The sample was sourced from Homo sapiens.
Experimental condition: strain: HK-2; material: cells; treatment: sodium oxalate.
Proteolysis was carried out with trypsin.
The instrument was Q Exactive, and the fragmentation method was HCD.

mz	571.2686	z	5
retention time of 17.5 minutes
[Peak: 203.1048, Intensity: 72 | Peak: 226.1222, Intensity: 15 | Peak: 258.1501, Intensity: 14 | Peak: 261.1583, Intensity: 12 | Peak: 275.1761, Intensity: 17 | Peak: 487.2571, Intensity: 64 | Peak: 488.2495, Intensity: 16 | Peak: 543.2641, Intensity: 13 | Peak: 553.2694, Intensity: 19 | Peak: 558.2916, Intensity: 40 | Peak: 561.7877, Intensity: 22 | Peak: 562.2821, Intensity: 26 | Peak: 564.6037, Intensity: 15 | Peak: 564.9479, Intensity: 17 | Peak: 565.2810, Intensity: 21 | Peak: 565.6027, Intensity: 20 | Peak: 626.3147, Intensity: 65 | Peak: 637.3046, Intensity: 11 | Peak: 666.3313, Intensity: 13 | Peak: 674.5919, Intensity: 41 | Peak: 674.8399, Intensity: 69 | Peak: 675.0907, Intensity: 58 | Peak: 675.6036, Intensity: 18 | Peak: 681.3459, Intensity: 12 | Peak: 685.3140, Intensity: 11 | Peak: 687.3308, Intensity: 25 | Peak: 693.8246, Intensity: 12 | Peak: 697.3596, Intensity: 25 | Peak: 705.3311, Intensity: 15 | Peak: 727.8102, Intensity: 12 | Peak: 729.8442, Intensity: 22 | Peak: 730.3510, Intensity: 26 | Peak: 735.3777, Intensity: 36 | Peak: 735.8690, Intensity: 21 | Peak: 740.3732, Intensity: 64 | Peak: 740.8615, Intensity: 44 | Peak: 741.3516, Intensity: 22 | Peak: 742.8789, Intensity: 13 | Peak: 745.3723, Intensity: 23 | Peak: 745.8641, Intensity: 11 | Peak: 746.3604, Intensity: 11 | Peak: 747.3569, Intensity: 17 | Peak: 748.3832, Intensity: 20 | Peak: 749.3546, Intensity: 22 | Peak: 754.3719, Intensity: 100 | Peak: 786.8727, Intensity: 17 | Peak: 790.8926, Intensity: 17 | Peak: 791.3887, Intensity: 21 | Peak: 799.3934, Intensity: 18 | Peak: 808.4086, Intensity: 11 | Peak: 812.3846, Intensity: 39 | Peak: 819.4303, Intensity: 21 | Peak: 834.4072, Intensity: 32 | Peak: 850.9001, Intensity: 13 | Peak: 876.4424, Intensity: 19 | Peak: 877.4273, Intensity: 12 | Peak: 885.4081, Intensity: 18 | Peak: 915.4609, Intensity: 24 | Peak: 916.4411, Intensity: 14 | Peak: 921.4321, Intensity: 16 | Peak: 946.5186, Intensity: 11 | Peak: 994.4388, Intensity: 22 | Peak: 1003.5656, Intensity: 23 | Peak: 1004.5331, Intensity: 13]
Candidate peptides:
#1 SVEDVRPHHTDANNQSAC[Carbamidomethyl]FEAPDQK, probability 0.90
Modified residues: carbamidomethylation on C18
Elemental formula: C117H178N38O44S
Theoretical neutral mass: 2851.2580 Da
Precursor mass error: +17.0 ppm
Explained intensity: 21%
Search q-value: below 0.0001
Organism: Homo sapiens
Neutral mass: 2851.307 Da
Peak assignments:
258.1501 → y2-NH3
275.1761 → y2
487.2571 → y4
558.2916 → y5
637.3046 → b11++
687.3308 → y6
729.8442 → b13++
730.3510 → b13++ M+1
786.8727 → b14++
834.4072 → y7
850.9001 → b15++
885.4081 → b16-H2O++
921.4321 → b17-NH3++
994.4388 → y8